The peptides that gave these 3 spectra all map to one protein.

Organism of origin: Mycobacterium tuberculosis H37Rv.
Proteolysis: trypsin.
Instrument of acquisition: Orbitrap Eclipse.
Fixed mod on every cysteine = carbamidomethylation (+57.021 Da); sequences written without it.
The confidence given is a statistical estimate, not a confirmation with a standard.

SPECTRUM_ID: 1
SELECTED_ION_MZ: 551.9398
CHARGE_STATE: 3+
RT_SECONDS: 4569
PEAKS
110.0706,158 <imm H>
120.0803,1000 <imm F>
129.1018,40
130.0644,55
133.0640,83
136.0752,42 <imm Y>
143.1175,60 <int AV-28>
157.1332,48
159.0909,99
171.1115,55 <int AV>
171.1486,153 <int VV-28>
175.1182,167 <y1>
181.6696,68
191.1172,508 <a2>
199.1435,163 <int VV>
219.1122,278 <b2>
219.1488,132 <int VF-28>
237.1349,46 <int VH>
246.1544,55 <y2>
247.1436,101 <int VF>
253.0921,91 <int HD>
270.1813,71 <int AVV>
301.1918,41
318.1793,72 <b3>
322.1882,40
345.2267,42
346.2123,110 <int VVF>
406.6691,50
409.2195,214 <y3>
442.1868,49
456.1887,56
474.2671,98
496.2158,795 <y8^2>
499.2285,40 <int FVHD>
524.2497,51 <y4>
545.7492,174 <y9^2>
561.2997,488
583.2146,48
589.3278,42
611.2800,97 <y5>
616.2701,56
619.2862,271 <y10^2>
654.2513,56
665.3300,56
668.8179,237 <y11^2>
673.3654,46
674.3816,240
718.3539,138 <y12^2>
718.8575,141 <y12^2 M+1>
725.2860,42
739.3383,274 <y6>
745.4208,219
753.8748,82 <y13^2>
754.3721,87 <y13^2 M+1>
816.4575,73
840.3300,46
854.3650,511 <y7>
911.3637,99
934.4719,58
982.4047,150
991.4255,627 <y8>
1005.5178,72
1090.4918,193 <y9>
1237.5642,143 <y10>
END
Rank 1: FAVVFVHDQSDYAR
Estimated confidence: 0.99
Could also be: none
Likely interfering peptide: GQHDSEWAAISEVAR, charge 3, m/z 552.60; its peaks: 345.2267 = y3, 474.2671 = y4, 561.2997 = y5, 654.2513 = b6, 674.3816 = y6, 745.4208 = y7, 816.4575 = y8, 840.3300 = b7, 911.3637 = b8, 982.4047 = b9

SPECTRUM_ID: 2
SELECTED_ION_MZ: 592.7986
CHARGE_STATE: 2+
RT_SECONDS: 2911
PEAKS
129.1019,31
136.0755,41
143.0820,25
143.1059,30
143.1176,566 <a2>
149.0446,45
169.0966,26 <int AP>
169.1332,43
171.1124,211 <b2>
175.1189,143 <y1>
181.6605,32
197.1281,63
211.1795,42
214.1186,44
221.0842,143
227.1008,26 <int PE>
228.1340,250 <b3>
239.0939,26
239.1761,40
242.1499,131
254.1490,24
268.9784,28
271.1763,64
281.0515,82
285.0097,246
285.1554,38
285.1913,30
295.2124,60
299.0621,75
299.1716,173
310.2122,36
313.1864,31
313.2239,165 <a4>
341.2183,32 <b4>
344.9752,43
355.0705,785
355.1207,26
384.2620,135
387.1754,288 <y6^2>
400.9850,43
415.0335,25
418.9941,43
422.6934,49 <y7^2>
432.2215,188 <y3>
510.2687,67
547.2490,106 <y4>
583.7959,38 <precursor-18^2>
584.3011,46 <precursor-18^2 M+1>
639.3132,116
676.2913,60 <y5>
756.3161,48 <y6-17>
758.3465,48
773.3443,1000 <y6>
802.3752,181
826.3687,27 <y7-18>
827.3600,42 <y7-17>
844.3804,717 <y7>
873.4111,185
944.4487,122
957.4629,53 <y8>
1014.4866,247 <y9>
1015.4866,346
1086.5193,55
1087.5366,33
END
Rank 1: GIGIAPEDQER
Estimated confidence: 0.99
Could also be: none
Likely interfering peptide: VAAAAYETAYR, charge 2, m/z 593.30; its peaks: 242.1499 = b3, 313.1864 = b4, 510.2687 = y4, 639.3132 = y5, 802.3752 = y6, 873.4111 = y7, 944.4487 = y8, 1015.4866 = y9, 1086.5193 = y10

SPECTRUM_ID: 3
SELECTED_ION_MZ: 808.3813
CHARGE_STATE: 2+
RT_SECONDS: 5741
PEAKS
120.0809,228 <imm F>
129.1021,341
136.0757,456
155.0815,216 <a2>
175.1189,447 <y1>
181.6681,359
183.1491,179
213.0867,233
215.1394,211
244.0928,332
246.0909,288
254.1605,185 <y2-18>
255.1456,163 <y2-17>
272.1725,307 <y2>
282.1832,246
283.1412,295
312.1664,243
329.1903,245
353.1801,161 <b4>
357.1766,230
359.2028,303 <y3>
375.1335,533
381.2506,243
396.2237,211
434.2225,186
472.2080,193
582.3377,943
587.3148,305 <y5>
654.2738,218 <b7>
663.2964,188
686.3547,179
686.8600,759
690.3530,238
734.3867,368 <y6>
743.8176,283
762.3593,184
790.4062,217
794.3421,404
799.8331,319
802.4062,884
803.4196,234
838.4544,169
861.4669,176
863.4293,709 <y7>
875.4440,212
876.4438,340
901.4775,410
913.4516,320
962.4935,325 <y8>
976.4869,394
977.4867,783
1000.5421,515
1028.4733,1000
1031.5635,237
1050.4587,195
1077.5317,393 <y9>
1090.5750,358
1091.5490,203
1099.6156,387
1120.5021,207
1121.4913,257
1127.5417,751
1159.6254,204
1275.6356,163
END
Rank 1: [Gln->pyro-Glu]-QALGGEDVEFDLSPR
Estimated confidence: 0.99
Could also be: none
Likely interfering peptide: AYPLAVVVPSGDALSR, charge 2, m/z 807.95; its peaks: 802.4062 = y8, 901.4775 = y9, 1000.5421 = y10, 1099.6156 = y11

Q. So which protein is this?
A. Sensor-like histidine kinase SenX3 (senX3, P9WGK5).

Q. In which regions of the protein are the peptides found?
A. QALGGEDVEFDLSPR (100-114), FAVVFVHDQSDYAR (140-153), GIGIAPEDQER (313-323).

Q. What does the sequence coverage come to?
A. Together they cover 40 out of 410 residues (10%).